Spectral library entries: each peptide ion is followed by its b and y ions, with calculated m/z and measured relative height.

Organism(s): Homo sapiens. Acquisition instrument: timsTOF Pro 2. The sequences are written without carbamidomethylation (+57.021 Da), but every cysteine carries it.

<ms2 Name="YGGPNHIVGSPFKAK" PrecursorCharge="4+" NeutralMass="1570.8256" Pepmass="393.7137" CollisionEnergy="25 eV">
<mz>895.442 838.421 833.488 734.420 677.398 599.341 590.366 542.319 493.313 346.245 339.203 295.687</mz>
<intensity>43 36 100 11 43 27 56 37 73 35 57 55</intensity>
<label>"b9" "b8" "y8" "y7" "y6" "y11^2" "y5" "y10^2" "y4" "y3" "y6^2" "y5^2"</label>
</ms2>

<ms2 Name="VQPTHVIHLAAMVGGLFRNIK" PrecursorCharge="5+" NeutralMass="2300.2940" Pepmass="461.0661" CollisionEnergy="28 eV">
<mz>1134.645 1003.605 904.536 847.515 820.477 775.446 699.390 677.409 567.826 502.306 374.240</mz>
<intensity>44 27 8 18 82 58 42 77 26 100 53</intensity>
<label>"y10" "y9" "y8" "y7" "y15^2" "b7" "b13^2" "y5" "y10^2" "y9^2" "y3"</label>
</ms2>

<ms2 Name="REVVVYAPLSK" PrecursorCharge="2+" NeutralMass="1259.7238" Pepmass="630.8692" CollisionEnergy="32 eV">
<mz>1114.625 1027.594 914.509 876.519 817.457 777.451 746.420 678.382 583.356 515.319 484.288 444.282 234.145</mz>
<intensity>33 76 16 61 88 24 35 19 65 21 33 100 55</intensity>
<label>"b10" "b9" "b8" "y8" "b7" "y7" "b6" "y6" "b5" "y5" "b4" "y4" "y2"</label>
</ms2>

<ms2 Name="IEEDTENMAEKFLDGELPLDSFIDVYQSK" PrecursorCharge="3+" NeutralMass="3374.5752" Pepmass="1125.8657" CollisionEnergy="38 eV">
<mz>1571.726 1550.704 1524.794 1507.697 1426.165 1411.710 1319.117 1290.552 1262.575 1201.573 1189.041 1162.457 1107.570 1088.012 1086.547 1033.414 999.515 982.943 962.377 926.401 861.880 855.933 852.446 833.369 775.856 762.901 739.362 719.314 717.294 706.359 624.335 525.267 487.203 372.177 362.203</mz>
<intensity>23 28 34 22 54 35 10 38 43 11 43 28 56 45 20 28 23 100 21 72 64 47 35 13 43 35 45 37 27 71 55 65 25 34 68</intensity>
<label>"b27^2" "b13" "y13" "b26^2" "b25^2" "y12" "b23^2" "b11" "b22^2" "y10" "b21^2" "b10" "y19^2" "b19^2" "y9" "b9" "y8" "b17^2" "b8" "b16^2" "b15^2" "y15^2" "y7" "b14^2" "b13^2" "y13^2" "y6" "b12^2" "b6" "y12^2" "y5" "y4" "b4" "b3" "y3"</label>
</ms2>

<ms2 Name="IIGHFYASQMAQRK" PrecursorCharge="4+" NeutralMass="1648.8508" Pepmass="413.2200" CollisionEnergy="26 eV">
<mz>1229.609 919.478 848.441 761.409 731.388 633.350 615.308 568.324 541.774 509.261 502.310 431.272 381.208</mz>
<intensity>38 26 37 35 51 74 100 32 72 18 72 58 55</intensity>
<label>"y10" "y8" "y7" "y6" "b6" "y5" "y10^2" "b5" "y9^2" "b9^2" "y4" "y3" "y6^2"</label>
</ms2>

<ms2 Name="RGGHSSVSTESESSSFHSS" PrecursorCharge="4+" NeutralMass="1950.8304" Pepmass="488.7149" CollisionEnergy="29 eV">
<mz>1085.497 998.465 954.380 869.422 867.348 768.375 738.321 738.305 681.343 651.289 651.273 582.274 564.241 543.252 499.736 477.209 435.215 408.210 384.691 291.641</mz>
<intensity>30 42 24 26 23 29 24 23 48 50 36 31 53 29 51 32 66 70 100 63</intensity>
<label>"b11" "b10" "y9" "b9" "y8" "b8" "b15^2" "y7" "b7" "b13^2" "y6" "b6" "y5" "b11^2" "b10^2" "y4" "b9^2" "b4" "b8^2" "b6^2"</label>
</ms2>

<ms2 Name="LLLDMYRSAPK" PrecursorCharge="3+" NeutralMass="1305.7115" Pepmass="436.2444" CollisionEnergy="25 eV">
<mz>967.467 721.399 597.321 540.779 484.237 426.723</mz>
<intensity>79 55 9 79 100 48</intensity>
<label>"y8" "y6" "y10^2" "y9^2" "y8^2" "y7^2"</label>
</ms2>

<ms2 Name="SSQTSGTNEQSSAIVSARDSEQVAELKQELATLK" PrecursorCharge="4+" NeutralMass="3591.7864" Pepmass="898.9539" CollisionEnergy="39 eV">
<mz>1175.541 1126.007 1108.100 1058.566 930.562 901.481 896.427 892.364 802.467 763.322 649.279 548.231 491.210 404.178 361.245 303.130</mz>
<intensity>39 5 61 64 13 100 80 32 34 55 75 52 61 72 38 66</intensity>
<label>"b23^2" "b22^2" "y20^2" "y19^2" "y8" "y16^2" "b18^2" "b9" "y7" "b8" "b7" "b6" "b5" "b4" "y3" "b3"</label>
</ms2>

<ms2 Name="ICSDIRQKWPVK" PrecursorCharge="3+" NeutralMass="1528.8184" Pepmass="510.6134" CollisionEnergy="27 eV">
<mz>1054.652 1001.520 785.467 708.874 657.408 628.859 594.303 585.343 529.313 527.830 476.181 361.154 343.234</mz>
<intensity>10 14 12 100 12 54 11 8 9 24 14 25 23</intensity>
<label>"y8" "b8" "y6" "y11^2" "y5" "y10^2" "b9^2" "y9^2" "y4" "y8^2" "b4" "b3" "y3"</label>
</ms2>

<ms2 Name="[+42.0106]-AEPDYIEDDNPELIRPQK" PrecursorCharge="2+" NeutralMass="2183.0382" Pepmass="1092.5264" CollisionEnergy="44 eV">
<mz>1453.728 1301.517 1094.632 980.589 860.367 754.493 731.325 641.409 528.325</mz>
<intensity>11 42 55 81 66 54 74 100 35</intensity>
<label>"y12" "b11" "y9" "y8" "b7" "y6" "b6" "y5" "y4"</label>
</ms2>

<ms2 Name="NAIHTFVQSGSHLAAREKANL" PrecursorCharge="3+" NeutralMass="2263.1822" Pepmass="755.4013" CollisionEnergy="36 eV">
<mz>1392.702 1209.670 1122.638 1040.058 985.579 983.516 974.511 914.987 872.495 864.463 783.415 741.395 732.373 677.365 640.313 436.230 299.171</mz>
<intensity>10 19 6 52 22 63 35 44 20 31 36 90 50 100 18 82 96</intensity>
<label>"b13" "y11" "y10" "y19^2" "y9" "y18^2" "b18^2" "y17^2" "y8" "y16^2" "b7" "y14^2" "b14^2" "y13^2" "b12^2" "b4" "b3"</label>
</ms2>

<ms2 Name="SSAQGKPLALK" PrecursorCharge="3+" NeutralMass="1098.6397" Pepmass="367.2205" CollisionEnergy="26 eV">
<mz>854.546 769.420 726.487 669.466 656.336 541.371 506.811 463.295 444.318 331.234</mz>
<intensity>51 53 76 54 53 32 89 100 57 53</intensity>
<label>"y8" "b8" "y7" "y6" "b7" "y5" "y10^2" "y9^2" "y4" "y3"</label>
</ms2>

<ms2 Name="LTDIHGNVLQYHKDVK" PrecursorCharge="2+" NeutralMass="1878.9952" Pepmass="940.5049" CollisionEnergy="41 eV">
<mz>1519.802 1300.701 1030.568 963.526 917.484 850.442 626.362</mz>
<intensity>61 61 58 100 34 46 74</intensity>
<label>"b13" "y11" "y8" "b9" "y7" "b8" "y5"</label>
</ms2>

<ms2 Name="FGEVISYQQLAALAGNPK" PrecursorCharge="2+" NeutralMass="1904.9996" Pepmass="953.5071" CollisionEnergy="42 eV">
<mz>1491.784 1473.806 1420.747 1360.722 1307.663 1273.690 1236.626 1165.589 1110.627 1052.505 982.568 924.446 854.509 796.388 741.425 670.388 633.324 599.351 546.292 486.267 433.208 415.230 358.208 334.140 244.166</mz>
<intensity>18 5 13 23 48 39 18 31 11 42 33 45 28 21 50 54 29 27 64 46 37 100 42 38 16</intensity>
<label>"b14" "y14" "b13" "y13" "b12" "y12" "b11" "b10" "y11" "b9" "y10" "b8" "y9" "b7" "y8" "y7" "b6" "y6" "b5" "y5" "b4" "y4" "y3" "b3" "y2"</label>
</ms2>